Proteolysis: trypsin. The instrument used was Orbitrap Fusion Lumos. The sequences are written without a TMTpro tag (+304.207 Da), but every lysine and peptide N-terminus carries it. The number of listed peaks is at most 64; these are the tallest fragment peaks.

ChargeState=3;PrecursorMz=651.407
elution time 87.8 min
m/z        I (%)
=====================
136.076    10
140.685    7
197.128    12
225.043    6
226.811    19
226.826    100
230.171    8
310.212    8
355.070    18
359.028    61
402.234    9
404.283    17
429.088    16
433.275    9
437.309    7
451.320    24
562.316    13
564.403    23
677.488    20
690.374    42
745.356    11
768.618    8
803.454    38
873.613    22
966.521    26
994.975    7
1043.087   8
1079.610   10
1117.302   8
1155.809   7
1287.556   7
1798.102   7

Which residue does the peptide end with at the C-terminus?
That is lysine (K).

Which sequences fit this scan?
GAEQIYIPVLIK
P(correct): 0.99

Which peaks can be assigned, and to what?
690.374 b4 | 803.454 b5 | 966.521 b6 | 451.320 y1 | 564.403 y2 | 873.613 y5 | 677.488 y3 | 562.316 b3 | 197.128 internal-PV | 1079.610 b7 | 136.076 immonium Y | 433.275 b2 | 310.212 internal-IPV | 437.309 y5++

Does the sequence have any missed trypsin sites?
Zero.

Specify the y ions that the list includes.
y1, y2, y3 and y5.

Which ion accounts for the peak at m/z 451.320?
mz=451.320; ion=y1; description=the last residue (K), charge 1+